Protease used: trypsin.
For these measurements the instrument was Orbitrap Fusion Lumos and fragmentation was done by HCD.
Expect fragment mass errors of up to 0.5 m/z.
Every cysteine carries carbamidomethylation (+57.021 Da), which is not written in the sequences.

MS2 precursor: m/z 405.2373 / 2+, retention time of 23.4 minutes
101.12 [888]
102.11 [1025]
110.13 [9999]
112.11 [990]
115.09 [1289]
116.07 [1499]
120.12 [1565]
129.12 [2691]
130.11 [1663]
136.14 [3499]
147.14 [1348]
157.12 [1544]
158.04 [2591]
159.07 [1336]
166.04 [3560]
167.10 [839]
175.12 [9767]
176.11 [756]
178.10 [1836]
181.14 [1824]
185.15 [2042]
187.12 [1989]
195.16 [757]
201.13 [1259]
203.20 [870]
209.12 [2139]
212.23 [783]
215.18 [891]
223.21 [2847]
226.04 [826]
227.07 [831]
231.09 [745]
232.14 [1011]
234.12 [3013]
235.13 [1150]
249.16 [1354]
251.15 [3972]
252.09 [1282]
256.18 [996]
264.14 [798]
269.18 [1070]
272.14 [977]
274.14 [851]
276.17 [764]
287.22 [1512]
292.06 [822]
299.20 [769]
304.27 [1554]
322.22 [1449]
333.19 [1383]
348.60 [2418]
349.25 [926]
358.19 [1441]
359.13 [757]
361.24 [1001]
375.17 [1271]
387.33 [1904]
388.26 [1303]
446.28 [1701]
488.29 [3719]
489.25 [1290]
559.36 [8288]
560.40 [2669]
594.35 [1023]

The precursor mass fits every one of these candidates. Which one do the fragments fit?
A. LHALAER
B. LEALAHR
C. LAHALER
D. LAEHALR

Choose A, LHALAER.

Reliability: firm
Peak labels: Imm-H (110.13) | y1-H2O (157.12) | y1 (175.12) | a2 (223.21) | b2 (251.15) | b3-H2O or y2 (304.27) | b3 (322.22) | y3-NH3 (358.19) | y3 (375.17) | y4 (488.29) | y4 13C (489.25) | y5 (559.36) | y5 13C (560.40)